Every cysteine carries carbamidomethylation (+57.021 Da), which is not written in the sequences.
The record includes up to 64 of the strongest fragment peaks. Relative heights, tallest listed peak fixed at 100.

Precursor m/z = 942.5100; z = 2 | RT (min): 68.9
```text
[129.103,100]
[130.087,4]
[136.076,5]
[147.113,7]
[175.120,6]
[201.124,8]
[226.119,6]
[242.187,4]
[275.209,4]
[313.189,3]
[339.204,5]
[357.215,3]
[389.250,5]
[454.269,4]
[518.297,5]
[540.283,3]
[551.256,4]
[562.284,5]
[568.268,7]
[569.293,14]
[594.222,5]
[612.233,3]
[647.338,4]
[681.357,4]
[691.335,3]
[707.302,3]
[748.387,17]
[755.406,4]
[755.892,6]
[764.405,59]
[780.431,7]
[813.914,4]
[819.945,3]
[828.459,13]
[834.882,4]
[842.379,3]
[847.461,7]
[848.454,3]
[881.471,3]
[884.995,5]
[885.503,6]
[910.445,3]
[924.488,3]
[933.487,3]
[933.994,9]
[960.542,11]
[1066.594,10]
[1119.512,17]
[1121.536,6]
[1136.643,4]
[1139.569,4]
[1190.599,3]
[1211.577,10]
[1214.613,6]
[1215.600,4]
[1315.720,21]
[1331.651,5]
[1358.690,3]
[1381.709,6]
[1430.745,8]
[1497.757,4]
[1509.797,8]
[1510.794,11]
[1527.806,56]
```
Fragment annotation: y(1) 147.113, y(2) 275.209, y(3) 389.250, y(4) 518.297, y(5) 647.338, y(6) 748.387, y(7) 847.461, y(8) 960.542, y(12) 1315.720, y(13) 1430.745, y(14) 1527.806, y(14)^2+ 764.405, y(15)^2+ 828.459, y(16)^2+ 884.995, b(3) 357.215, b(4) 454.269, b(5) 569.293, b(9) 924.488, b(11) 1136.643, y(1)-H2O 129.103, y(1)-NH3 130.087, y(14)-H2O 1509.797, y(14)-NH3 1510.794, y(14)-H2O^2+ 755.406, y(14)-NH3^2+ 755.892, y(15)-NH3^2+ 819.945, b(3)-H2O 339.204, a(2) 201.124, prec-H2O^2+ 933.487, prec-NH3^2+ 933.994, int. LK 242.187, y(16)^2+ isotope 885.503
What it could be:
#1 DLKPN(+0.98)GANILVTEENKK - near certain
Organism: Homo sapiens

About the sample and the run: Organism of origin: Homo sapiens. enzyme=trypsin. Fragmented by HCD.